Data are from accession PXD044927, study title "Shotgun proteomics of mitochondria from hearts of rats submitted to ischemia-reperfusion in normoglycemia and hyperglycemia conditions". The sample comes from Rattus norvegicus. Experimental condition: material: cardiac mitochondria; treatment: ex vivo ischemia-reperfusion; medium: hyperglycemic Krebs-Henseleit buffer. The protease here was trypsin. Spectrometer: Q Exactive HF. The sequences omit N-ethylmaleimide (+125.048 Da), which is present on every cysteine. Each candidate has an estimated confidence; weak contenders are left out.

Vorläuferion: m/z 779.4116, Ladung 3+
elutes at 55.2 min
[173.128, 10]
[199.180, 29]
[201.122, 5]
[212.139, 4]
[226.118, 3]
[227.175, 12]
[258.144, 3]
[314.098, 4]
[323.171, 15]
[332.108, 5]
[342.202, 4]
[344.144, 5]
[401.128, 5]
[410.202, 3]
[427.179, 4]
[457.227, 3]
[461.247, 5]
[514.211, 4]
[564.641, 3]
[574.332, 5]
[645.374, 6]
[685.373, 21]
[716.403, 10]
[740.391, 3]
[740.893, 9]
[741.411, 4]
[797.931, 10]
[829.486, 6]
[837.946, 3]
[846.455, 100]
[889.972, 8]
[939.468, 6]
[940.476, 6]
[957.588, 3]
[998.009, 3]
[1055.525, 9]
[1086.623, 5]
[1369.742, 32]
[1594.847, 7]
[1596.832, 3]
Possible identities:
1. ILDDTSPPQPGEEKLAALTAGGR [confident]
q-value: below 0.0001
Species: Rattus norvegicus
Observed mass: 2335.213 Da
Identified fragments:
* 461.247 = y5
* 574.332 = y6
* 645.374 = y7
* 716.403 = y8
* 829.486 = y9
* 957.588 = y10
* 1086.623 = y11
* 1369.742 = y14
* 685.373 = y14++
* 1594.847 = y16
* 797.931 = y16++
* 846.455 = y17++
* 889.972 = y18++
* 998.009 = y20++
* 1055.525 = y21++
* 227.175 = b2
* 342.202 = b3
* 457.227 = b4
* 740.391 = y15-H2O++
* 740.893 = y15-NH3++
* 837.946 = y17-NH3++
* 199.180 = a2
* 226.118 = int PQ
* 258.144 = int EK
* 314.098 = int DDT-H2O
* 323.171 = int PPQ
* 332.108 = int DDT
* 344.144 = int LDD
* 410.202 = int SPPQ